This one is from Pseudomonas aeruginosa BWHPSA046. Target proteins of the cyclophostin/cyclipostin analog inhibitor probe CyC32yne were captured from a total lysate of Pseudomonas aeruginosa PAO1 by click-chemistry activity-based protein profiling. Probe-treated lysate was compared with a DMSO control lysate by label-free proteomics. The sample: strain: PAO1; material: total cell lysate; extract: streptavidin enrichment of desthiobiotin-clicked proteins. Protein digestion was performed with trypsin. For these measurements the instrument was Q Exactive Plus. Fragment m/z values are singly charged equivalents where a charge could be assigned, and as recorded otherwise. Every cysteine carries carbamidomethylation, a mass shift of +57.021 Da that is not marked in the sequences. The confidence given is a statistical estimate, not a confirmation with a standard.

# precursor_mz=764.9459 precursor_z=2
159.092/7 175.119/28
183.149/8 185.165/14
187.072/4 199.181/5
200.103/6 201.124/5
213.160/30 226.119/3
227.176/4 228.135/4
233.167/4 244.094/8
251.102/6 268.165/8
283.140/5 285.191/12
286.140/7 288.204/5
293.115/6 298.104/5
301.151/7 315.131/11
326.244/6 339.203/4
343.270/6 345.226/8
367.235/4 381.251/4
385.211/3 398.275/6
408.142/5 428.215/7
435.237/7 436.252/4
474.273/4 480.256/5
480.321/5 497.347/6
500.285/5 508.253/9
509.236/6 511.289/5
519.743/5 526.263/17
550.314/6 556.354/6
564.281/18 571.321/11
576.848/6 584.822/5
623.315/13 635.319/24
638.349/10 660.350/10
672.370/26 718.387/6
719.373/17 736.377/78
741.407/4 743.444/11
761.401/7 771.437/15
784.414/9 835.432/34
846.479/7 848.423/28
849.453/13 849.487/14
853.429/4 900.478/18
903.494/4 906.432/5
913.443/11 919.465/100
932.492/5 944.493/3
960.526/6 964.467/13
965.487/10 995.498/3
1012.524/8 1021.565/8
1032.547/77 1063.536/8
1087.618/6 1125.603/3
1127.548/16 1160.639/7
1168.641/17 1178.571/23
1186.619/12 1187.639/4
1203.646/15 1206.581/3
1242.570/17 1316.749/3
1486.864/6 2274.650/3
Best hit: VLIK(carb)IASTWEGIR (90%)
Elemental formula: C70H117N19O19 | Theoretical neutral mass: 1527.8773 Da | Matched intensity: 33% | Neutral mass: 1527.877 Da | Stretches of unproven order: V1-L2
Interpreted peaks:
- imm(W), 159.09
- y(1)+, 175.12
- a(2)+, 185.17
- b(2)+, 213.16
- y(2)+, 288.20
- b(3)+, 326.24
- y(3)+, 345.23
- int LIK(carb), 398.28
- y(4)+, 474.27
- b(4)-NH3+, 480.32
- b(4)+, 497.35
- y(5)+, 660.35
- y(6)+, 761.40
- y(7)+, 848.42
- y(8)+, 919.47
- y(9)+, 1032.55
- y(10)-NH3+, 1186.62
- y(10)+, 1203.65
- y(11)+, 1316.75